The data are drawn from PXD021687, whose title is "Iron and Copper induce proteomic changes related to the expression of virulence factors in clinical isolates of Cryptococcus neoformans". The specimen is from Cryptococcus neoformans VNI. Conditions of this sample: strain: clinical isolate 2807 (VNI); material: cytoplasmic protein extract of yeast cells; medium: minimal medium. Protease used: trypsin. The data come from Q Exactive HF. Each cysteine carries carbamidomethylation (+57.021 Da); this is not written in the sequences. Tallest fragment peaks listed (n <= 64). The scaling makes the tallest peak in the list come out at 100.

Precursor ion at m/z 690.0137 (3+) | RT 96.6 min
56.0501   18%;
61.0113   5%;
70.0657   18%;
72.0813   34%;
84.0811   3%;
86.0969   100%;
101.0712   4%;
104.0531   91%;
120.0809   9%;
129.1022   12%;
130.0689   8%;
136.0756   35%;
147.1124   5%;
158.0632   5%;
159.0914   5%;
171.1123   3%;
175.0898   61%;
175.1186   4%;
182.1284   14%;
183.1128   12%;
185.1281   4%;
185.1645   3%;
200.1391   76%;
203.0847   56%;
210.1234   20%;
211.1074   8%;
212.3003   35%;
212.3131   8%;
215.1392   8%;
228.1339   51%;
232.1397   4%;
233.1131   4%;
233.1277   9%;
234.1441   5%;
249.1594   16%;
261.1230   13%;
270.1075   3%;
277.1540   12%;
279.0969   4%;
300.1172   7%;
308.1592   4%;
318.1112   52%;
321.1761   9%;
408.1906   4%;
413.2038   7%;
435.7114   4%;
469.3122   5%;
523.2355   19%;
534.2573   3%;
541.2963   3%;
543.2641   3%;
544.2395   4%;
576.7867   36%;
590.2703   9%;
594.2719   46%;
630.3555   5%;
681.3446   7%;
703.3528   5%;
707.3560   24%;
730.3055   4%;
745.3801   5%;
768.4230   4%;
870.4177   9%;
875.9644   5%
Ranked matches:
1) MADPSDLKGAVIYLASDSSK [0.99]
Modifications: none; Precursor error: -0.1 ppm; Explained intensity: 66%; Cleavages seen: 11 of 19; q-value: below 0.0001; Protein match: D-arabinitol 2-dehydrogenase (CNAG_02925, J9VH84); Protein's organism: Cryptococcus neoformans; Neutral mass: 2067.019 Da; Order taken from the database: M1-A2, P4-L7, K8-V11, S16-D17
Ion assignments:
56.0501   18% "none";
61.0113   5% "none";
70.0657   18% "immonium P";
72.0813   34% "immonium V";
84.0811   3% "immonium K-NH3";
86.0969   100% "immonium L/I";
101.0712   4% "none";
104.0531   91% "immonium M";
120.0809   9% "none";
129.1022   12% "y1-H2O";
130.0689   8% "none";
136.0756   35% "immonium Y";
147.1124   5% "y1";
158.0632   5% "none";
159.0914   5% "none";
171.1123   3% "int. AV";
175.0898   61% "a2";
175.1186   4% "none";
182.1284   14% "none";
183.1128   12% "none";
185.1281   4% "int. LA";
185.1645   3% "none";
200.1391   76% "none";
203.0847   56% "b2";
210.1234   20% "none";
211.1074   8% "none";
212.3003   35% "none";
212.3131   8% "none";
215.1392   8% "none";
228.1339   51% "int. GAV";
232.1397   4% "none";
233.1131   4% "none";
233.1277   9% "none";
234.1441   5% "y2";
249.1594   16% "int. IY-CO";
261.1230   13% "none";
270.1075   3% "none";
277.1540   12% "int. IY";
279.0969   4% "none";
300.1172   7% "int. DPS";
308.1592   4% "none";
318.1112   52% "b3";
321.1761   9% "y3";
408.1906   4% "none";
413.2038   7% "int. PSDL";
435.7114   4% "y8++";
469.3122   5% "none";
523.2355   19% "y5";
534.2573   3% "b11-H2O++";
541.2963   3% "int. PSDLK";
543.2641   3% "b11++";
544.2395   4% "none";
576.7867   36% "none";
590.2703   9% "none";
594.2719   46% "y6";
630.3555   5% "none";
681.3446   7% "b13++";
703.3528   5% "none";
707.3560   24% "y7";
730.3055   4% "b7";
745.3801   5% "none";
768.4230   4% "none";
870.4177   9% "y8";
875.9644   5% "y17++"